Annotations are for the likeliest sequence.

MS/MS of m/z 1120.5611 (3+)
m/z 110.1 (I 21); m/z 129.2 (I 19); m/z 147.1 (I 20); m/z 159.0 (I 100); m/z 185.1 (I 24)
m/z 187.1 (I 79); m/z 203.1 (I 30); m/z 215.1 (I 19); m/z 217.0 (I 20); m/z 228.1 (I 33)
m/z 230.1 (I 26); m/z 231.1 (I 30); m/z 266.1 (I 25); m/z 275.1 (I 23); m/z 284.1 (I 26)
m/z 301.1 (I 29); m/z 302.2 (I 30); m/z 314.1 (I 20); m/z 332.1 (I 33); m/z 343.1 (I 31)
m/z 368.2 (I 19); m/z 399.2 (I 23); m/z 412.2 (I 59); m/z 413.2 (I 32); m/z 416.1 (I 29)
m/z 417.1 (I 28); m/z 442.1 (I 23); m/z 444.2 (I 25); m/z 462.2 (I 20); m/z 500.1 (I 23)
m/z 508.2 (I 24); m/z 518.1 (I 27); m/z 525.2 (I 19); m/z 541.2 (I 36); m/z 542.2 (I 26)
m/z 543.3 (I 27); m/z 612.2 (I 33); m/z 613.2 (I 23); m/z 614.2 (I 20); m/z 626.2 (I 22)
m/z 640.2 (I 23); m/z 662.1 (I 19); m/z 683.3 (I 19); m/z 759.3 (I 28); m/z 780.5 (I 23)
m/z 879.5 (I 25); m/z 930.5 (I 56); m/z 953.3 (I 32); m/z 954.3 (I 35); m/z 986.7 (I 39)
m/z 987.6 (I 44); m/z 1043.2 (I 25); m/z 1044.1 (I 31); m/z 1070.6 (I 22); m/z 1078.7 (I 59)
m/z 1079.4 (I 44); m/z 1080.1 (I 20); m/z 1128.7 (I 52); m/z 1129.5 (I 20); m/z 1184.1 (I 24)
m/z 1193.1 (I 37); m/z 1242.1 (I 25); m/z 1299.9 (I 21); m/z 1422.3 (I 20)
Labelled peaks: 147.1 = y1; 275.1 = y2; 412.2 = y3; 541.2 = y4; 612.2 = y5; 759.3 = y6; 953.3 = y8; 930.5 = y16++; 986.7 = y17++; 1043.2 = y18++; 1078.7 = y19++; 1242.1 = y22++; 187.1 = b2; 302.2 = b3; 518.1 = b5; 662.1 = b7; 284.1 = b3-H2O; 500.1 = b5-H2O; 159.0 = a2; 879.5 = y15++ or y7-NH3; 110.1 = immonium H
Peptide call: DAN[+0.9840]DTGSTDVQVALLTAQINHLQGHFAEHKK (0.40) / DANDTGSTDVQVALLTAQIN[+0.9840]HLQGHFAEHKK (0.30) / DANDTGSTDVQVALLTAQINHLQ[+0.9840]GHFAEHKK (0.15) / DANDTGSTDVQVALLTAQ[+0.9840]INHLQGHFAEHKK (0.05)
Observed mass: 3358.661 Da

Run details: Organism(s): Salmonella phage SPN3US. Recorded for this sample: material: cells; medium: M9CA medium with glucose. enzyme=trypsin. MS instrument: Orbitrap Fusion Lumos. Fragments were measured at unit resolution, so match them within 0.5 m/z.